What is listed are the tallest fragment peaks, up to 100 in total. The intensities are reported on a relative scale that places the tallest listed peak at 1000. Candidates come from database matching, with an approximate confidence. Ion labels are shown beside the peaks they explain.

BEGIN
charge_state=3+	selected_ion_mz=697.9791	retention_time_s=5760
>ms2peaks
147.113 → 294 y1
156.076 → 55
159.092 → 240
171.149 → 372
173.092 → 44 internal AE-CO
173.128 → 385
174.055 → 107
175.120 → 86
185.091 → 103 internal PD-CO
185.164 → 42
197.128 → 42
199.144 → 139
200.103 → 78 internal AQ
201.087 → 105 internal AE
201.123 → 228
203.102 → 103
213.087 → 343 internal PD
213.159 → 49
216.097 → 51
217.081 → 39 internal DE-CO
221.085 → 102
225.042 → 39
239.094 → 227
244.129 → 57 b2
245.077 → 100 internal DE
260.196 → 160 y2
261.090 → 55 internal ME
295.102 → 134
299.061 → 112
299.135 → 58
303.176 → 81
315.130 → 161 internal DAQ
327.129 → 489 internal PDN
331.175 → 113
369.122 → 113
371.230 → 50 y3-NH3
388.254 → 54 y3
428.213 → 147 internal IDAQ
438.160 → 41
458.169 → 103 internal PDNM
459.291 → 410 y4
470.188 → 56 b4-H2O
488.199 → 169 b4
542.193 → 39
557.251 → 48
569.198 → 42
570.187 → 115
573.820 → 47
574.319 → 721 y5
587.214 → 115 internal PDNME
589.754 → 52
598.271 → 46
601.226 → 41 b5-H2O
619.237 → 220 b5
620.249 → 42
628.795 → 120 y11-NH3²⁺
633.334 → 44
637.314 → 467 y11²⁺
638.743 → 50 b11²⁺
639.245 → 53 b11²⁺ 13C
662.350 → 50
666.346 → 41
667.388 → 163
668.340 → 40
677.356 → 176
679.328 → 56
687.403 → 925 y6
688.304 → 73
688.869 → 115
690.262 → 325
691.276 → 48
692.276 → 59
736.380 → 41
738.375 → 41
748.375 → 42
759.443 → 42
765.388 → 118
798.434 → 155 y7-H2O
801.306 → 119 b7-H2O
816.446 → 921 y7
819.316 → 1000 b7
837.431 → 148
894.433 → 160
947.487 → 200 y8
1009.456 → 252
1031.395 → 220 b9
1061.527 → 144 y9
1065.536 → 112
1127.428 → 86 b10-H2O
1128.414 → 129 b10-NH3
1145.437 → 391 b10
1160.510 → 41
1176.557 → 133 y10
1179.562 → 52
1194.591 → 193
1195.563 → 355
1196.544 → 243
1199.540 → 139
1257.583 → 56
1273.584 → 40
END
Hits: {"KDEDMAEPDNMEIDAQIK": "firm, 99%"}
Calculated mass: 2090.9136 Da
Error: +0.9 ppm
Bonds covered: 14 of 17
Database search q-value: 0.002
Termini: one end was not made by the enzyme
Order not fixed by the main ion series: K1-D2, E3-D4, A6-E7

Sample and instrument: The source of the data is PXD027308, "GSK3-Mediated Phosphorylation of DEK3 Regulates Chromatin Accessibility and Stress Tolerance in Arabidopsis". The sample was taken from Arabidopsis thaliana. Sample details: material: seedling nuclei; time: 10 days old; genotype: DEK3-GFP wild type; treatment: GFP immunoprecipitation; extract: anti-GFP pull-down of cross-linked nuclear extract. Digestion was done with trypsin. Fragmentation: HCD; instrument: Q Exactive.